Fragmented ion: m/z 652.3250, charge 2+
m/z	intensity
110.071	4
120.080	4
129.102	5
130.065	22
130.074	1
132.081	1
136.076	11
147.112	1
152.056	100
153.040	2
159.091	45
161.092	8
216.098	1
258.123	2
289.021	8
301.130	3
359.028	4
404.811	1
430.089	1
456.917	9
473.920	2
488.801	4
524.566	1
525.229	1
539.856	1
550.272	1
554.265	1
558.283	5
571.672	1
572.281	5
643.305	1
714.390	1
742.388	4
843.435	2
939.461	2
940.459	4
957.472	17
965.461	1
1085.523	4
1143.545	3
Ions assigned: W immonium at 159.091 | b9 at 957.472 | Y immonium at 136.076 | y2 at 161.092 | b5 at 572.281 | H immonium at 110.071 | b7 at 742.388 | b9-NH3 at 940.459 | b10 at 1143.545 | b8 at 843.435 | b9-H2O at 939.461 | a7 at 714.390 | b5-H2O at 554.265
Hits: {"YGITHGLTNWAA": "85%"}
Monoisotopic mass: 1302.6357 Da
Intensity explained: 36%
Bonds covered: 5 of 11
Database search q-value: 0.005
Protein's organism: Saccharomyces cerevisiae
Termini: one end was not made by the enzyme

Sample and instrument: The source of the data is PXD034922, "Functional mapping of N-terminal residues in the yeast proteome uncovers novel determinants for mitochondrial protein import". Biological source: Saccharomyces cerevisiae. Sample details: strain: BY4741; material: cells; genotype: ARD1-protein A tagged; treatment: bait Ard1p (NatA); extract: IgG affinity purification of translating ribosomes (sel-TRAP). Digestion protease: trypsin. Recorded with HCD fragmentation (instrument: Q Exactive).